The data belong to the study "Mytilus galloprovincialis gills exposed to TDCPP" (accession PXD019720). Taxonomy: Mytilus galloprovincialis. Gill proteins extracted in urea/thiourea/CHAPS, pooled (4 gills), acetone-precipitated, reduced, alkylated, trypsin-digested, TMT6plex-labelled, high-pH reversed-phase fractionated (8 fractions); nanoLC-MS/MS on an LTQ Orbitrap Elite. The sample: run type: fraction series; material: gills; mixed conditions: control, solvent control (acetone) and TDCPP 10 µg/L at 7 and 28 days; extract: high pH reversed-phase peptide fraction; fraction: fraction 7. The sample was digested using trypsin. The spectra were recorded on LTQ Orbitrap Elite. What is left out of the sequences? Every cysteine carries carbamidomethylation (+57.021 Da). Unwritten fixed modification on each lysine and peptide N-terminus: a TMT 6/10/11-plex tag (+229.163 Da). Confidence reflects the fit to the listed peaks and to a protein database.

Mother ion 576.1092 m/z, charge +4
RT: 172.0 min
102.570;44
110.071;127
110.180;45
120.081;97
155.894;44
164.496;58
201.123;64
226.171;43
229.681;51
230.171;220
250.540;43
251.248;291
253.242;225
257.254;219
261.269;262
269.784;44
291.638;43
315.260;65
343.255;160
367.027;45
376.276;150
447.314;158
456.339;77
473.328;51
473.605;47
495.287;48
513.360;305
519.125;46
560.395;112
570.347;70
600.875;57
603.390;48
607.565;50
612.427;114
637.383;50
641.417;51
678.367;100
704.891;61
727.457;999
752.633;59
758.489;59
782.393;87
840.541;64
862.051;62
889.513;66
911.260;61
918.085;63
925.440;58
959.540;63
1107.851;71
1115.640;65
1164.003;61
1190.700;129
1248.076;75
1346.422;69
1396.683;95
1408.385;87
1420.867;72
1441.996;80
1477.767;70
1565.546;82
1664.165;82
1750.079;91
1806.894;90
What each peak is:
- 120.08: imm F
- 230.17: whole tag
- 315.26: a1
- 343.26: b1
- 376.28: y1
- 447.31: y2
- 456.34: b2
- 513.36: b3
- 560.40: y3
- 570.35: internal-PDK
- 612.43: b4
- 727.46: b5
- 840.54: b6
Suggested sequence: IIGVDINPDKFAIAK (prob. 0.99)
Mods: only the fixed ones | Chemical formula: C99[13C]12H184N21[15N]3O27 | Theoretical neutral mass: 2300.4076 Da | Share of listed intensity explained: 39% | Backbone bonds with an ion: 9 of 14 | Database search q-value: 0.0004 | Residues the ladder does not order: N7-A12